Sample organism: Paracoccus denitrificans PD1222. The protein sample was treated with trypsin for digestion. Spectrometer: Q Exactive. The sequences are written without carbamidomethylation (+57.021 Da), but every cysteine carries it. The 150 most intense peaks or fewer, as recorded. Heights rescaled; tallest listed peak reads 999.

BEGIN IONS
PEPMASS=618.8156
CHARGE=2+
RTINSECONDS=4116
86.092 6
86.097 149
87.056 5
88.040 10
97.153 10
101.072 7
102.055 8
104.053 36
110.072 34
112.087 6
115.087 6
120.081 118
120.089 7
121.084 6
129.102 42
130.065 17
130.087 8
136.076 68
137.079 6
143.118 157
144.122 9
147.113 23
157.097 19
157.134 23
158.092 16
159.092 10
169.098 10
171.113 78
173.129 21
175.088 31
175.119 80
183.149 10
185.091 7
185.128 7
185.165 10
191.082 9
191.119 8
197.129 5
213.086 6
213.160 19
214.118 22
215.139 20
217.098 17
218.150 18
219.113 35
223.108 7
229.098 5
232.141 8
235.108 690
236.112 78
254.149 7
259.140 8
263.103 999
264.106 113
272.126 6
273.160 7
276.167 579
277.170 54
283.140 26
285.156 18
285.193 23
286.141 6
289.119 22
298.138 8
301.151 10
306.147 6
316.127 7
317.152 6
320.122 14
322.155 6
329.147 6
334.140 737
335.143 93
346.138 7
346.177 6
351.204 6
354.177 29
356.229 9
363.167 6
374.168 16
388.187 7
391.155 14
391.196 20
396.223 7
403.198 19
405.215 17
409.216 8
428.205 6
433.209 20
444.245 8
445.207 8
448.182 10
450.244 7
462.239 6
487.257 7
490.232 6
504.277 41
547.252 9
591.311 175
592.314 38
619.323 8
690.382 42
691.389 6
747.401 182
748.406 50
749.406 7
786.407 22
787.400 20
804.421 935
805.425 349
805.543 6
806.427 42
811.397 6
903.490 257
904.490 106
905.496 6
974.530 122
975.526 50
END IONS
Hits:
1. DFAVGGVSIDTR [near certain, 99%]
PTMs: none; Chemical formula: C53H85N15O19; Monoisotopic mass: 1235.6146 Da; Matched intensity: 89%; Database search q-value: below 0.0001; Protein's organism: Paracoccus denitrificans; Order not fixed by the main ion series: D1-F2
Peak labels: 175.119 (y1), 276.167 (y2), 391.196 (y3), 504.277 (y4), 591.311 (y5), 690.382 (y6), 747.401 (y7), 804.421 (y8), 903.490 (y9), 974.530 (y10), 263.103 (b2), 334.140 (b3), 433.209 (b4), 490.232 (b5), 547.252 (b6), 158.092 (y1-NH3), 259.140 (y2-NH3), 374.168 (y3-NH3), 487.257 (y4-NH3), 786.407 (y8-H2O), 787.400 (y8-NH3), 316.127 (b3-H2O), 88.040 (a1), 235.108 (a2), 306.147 (a3), 405.215 (a4), 129.102 (int(VG-CO)), 143.118 (int(AV-CO)), 157.097 (int(VG)), 171.113 (int(AV)), 191.119 (int(FA-CO)), 214.118 (int(VGG)), 219.113 (int(FA)), 285.156 (int(AVGG)), 301.151 (int(GGVS)), 86.097 (imm(L/I)), 112.087 (imm(R-NH3)), 120.081 (imm(F)), 121.084 (imm(F)+i), 144.122 (int(AV-CO)+i), 236.112 (a2+i), 264.106 (b2+i), 277.170 (y2+i), 335.143 (b3+i), 592.314 (y5+i), 691.389 (y6+i), 748.406 (y7+i), 749.406 (y7+2i), 805.425 (y8+i), 806.427 (y8+2i), 904.490 (y9+i), 905.496 (y9+2i), 975.526 (y10+i)